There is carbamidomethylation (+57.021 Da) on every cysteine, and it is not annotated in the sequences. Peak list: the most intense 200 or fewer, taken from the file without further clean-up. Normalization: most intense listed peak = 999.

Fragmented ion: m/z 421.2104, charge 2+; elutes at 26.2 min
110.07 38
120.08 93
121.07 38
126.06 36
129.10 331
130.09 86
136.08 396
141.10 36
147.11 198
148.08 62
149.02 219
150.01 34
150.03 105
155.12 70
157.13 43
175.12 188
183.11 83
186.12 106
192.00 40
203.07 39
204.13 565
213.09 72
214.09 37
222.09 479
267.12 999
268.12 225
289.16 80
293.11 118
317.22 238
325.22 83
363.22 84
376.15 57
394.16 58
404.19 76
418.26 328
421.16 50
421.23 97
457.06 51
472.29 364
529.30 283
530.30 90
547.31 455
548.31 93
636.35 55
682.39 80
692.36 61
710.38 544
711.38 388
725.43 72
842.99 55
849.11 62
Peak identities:
mz,ion
147.11,y1 +K
204.13,y2 +G
317.22,y3 +L
418.26,y4 +T
547.31,y5 +E
710.38,y6 +Y
129.10,y1-H2O
130.09,y1-NH3
186.12,y2-H2O
529.30,y5-H2O
692.36,y6-H2O
267.12,a2
293.11,YE internal
376.15,YET-H2O internal
394.16,YET internal
136.08,imm(Y)
268.12,a2 iso1
530.30,y5-H2O iso1
548.31,y5 iso1
711.38,y6 iso1
Matches: {"MYETLGK": "confident, 99%"}
Modified residues: none | Chemical formula: C37H60N8O12S | Explained intensity: 66% | Cleavages seen: 6 of 6 | Observed mass: 840.406 Da | Stretches of unproven order: none

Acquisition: The sample originates from Homo sapiens. Fragmented using HCD.